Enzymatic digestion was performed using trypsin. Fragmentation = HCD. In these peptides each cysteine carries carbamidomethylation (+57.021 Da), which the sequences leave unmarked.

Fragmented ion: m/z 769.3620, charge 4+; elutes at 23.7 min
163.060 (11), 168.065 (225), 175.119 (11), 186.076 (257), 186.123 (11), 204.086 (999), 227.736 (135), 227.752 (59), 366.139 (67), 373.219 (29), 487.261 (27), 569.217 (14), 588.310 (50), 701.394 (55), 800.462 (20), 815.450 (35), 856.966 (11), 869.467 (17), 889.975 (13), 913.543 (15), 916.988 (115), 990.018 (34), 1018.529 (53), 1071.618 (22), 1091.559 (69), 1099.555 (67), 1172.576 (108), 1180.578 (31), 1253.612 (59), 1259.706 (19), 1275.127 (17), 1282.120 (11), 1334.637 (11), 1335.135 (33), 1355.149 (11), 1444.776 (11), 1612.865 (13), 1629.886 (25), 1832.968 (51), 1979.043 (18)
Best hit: GKAN(HexNAc4Hex3Fuc1)STGTLVITNPTR
Confidence: probable
Precursor error: +0.1 ppm
Cleavages seen: 9 of 15
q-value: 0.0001
Measured neutral mass: 3073.419 Da
Order taken from the database: G1-K2, A3-T6, G7-T8, P14-T15
Fragment annotation: 204.086 = ox HexNAc, 186.076 = ox HexNAc-H2O, 168.065 = ox HexNAc-2H2O, 916.988 = Y1^2, 1091.559 = Y2+Fuc^2, 1099.555 = Y3^2, 366.139 = ox HexHexNAc, 701.394 = y6, 1018.529 = Y2^2, 1832.968 = Y1, 588.310 = y5, 815.450 = Y0^2, 990.018 = Y1+Fuc^2, 1180.578 = Y4^2, 373.219 = y3, 487.261 = y4, 1629.886 = Y0, 1071.618 = y10, 800.462 = y7, 1979.043 = Y1+Fuc, 913.543 = y8, 1444.776 = y14, 186.123 = b2, 175.119 = y1